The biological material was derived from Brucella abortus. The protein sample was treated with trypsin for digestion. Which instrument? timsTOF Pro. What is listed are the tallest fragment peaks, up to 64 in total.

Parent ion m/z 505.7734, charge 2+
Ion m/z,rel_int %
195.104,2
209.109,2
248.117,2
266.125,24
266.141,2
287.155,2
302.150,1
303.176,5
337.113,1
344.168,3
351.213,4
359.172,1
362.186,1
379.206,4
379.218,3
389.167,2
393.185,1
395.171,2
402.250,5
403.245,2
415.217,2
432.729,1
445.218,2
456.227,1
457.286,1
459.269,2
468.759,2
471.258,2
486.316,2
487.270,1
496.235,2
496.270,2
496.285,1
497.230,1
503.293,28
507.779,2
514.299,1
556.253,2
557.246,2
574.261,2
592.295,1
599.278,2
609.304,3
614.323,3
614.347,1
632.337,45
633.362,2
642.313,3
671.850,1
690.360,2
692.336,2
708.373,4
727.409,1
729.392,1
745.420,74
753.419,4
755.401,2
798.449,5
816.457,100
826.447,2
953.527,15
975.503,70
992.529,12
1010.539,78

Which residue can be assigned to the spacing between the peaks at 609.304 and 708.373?
Difference 99.069, in line with valine (V) (residue mass 99.068).

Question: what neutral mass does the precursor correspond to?
The neutral mass is 1009.532 Da, from (m/z − 1.00728) × 2.

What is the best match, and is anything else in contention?
GHALETVQR
Posterior probability: 99%

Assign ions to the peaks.
248.12 (b3-H2O+), 266.13 (b3+), 303.18 (y2+), 351.21 (a4+), 379.21 (b4+), 402.25 (y3+), 415.22 (internal-ALET), 503.29 (y4+), 609.30 (b6+), 614.32 (y5-H2O+), 632.34 (y5+), 690.36 (b7-H2O+), 708.37 (b7+), 727.41 (y6-H2O+), 745.42 (y6+), 798.45 (y7-H2O+), 816.46 (y7+), 953.53 (y8+), 1010.54 (p+)

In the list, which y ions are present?
y2, y3, y4, y5, y6, y7 and y8.

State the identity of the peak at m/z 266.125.
Ion: b3+. m/z: 266.125. Corresponds to the first 3 residues (GHA), charge 1+.

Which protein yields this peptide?
Glutamine-dependent NAD(+) synthetase (nadE, Q57DB4), residues 501 to 509.

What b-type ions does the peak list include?
b3, b4, b6 and b7.